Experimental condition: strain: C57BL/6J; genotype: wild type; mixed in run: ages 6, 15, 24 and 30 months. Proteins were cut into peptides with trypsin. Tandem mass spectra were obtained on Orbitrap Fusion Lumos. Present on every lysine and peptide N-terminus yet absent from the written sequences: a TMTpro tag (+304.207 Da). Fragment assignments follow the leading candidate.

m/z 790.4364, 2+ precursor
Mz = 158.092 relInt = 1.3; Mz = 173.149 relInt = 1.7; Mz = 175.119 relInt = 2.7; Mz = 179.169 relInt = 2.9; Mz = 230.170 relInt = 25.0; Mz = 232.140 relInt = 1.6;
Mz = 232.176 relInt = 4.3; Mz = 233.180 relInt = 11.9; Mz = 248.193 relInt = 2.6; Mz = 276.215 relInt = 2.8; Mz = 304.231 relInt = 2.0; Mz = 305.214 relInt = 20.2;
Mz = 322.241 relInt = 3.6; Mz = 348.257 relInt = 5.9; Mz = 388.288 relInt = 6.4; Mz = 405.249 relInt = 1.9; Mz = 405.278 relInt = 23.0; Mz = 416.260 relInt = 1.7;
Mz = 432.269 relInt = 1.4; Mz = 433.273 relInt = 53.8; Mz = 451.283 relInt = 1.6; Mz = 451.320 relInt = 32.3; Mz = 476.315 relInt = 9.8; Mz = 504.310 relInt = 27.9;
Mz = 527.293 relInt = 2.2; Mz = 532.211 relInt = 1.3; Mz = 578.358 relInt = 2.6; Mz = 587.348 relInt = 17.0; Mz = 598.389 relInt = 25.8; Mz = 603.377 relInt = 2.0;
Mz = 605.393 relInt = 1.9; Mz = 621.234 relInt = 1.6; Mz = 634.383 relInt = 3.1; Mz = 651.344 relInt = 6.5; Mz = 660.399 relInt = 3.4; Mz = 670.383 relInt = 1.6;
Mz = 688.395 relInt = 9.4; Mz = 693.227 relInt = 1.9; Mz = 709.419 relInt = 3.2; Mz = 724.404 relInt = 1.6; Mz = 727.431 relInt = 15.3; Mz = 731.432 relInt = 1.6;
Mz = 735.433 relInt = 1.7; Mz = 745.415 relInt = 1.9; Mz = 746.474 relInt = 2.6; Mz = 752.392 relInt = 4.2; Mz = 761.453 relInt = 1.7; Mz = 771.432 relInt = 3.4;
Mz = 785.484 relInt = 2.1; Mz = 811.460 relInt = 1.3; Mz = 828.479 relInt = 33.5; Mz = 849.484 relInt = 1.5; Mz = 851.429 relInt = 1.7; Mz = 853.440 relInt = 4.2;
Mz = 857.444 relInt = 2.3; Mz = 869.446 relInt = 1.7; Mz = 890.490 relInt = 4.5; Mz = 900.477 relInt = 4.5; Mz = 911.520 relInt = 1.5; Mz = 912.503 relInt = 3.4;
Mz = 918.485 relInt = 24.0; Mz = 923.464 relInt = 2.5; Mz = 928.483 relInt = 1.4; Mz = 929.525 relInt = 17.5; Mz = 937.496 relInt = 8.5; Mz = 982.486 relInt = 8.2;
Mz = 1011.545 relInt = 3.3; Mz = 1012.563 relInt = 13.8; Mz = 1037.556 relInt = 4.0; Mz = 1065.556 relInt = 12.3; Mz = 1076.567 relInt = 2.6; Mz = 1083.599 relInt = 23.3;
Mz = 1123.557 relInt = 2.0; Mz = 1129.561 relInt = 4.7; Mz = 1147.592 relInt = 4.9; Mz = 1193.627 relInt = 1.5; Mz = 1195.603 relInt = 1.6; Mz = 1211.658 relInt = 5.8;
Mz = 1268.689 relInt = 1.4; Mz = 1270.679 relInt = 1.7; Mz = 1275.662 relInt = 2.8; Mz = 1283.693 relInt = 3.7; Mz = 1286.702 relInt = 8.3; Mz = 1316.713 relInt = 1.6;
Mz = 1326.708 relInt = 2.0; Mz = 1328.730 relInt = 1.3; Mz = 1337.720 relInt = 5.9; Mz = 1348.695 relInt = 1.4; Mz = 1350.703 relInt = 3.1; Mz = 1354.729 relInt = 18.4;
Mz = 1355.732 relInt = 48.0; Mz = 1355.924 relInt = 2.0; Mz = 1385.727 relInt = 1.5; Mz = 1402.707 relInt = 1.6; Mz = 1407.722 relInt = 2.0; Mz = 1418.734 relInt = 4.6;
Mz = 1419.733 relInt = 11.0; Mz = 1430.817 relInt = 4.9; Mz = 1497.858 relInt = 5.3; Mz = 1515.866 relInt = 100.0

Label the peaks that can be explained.
305.214 -> tag ion | 405.278 -> a1 | 433.273 -> b1 | 451.320 -> y1 | 476.315 -> a2 | 504.310 -> b2 | 587.348 -> b3-CH4SO | 598.389 -> y2 | 651.344 -> b3 | 688.395 -> b4-CH4SO | 709.419 -> y3-H2O | 727.431 -> y3 | 752.392 -> b4 | 828.479 -> y4 | 853.440 -> b5 | 911.520 -> y5-H2O | 912.503 -> y5-NH3 | 918.485 -> b6-CH4SO | 929.525 -> y5 | 982.486 -> b6 | 1012.563 -> y6-CH4SO | 1065.556 -> b7-CH4SO | 1076.567 -> y6 | 1083.599 -> y7-CH4SO | 1129.561 -> b7 | 1147.592 -> y7

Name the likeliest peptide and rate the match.
QAM(+15.99)TTEFK 0.99

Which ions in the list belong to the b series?
b1, b2, b3, b4, b5, b6 and b7.